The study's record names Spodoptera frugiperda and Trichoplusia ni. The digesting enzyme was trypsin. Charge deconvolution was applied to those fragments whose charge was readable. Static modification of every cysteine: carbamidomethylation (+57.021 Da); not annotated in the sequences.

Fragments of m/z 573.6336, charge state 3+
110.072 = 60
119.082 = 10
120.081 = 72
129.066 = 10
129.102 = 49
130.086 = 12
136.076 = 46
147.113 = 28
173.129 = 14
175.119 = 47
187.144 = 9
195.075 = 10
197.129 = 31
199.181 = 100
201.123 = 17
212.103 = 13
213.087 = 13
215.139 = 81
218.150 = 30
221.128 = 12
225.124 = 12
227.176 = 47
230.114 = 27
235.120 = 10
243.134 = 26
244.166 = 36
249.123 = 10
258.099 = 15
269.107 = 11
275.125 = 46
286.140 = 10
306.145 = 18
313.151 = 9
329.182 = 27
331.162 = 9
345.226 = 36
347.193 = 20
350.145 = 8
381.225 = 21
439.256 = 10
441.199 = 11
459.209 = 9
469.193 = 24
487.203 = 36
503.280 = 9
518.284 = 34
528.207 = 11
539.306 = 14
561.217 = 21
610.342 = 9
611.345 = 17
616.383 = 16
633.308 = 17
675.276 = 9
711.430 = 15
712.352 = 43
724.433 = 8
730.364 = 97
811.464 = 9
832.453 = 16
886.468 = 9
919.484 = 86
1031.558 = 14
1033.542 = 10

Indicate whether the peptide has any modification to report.
Yes, namely deamidation on N11.

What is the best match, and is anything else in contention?
ELLTQTFGVPN(+0.98)HHPK - 99%

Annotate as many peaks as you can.
147.113 is y1 | 244.166 is y2 | 381.225 is y3 | 518.284 is y4 | 633.308 is y5 | 730.364 is y6 | 243.134 is b2 | 129.102 is y1-H2O | 130.086 is y1-NH3 | 225.124 is b2-H2O | 439.256 is b4-H2O | 215.139 is a2 | 306.145 is internal TFG | 313.151 is internal TQT-H2O | 331.162 is internal TQT | 350.145 is internal PN(+0.98)H | 487.203 is internal PN(+0.98)HH | 110.072 is Imm-H | 120.081 is Imm-F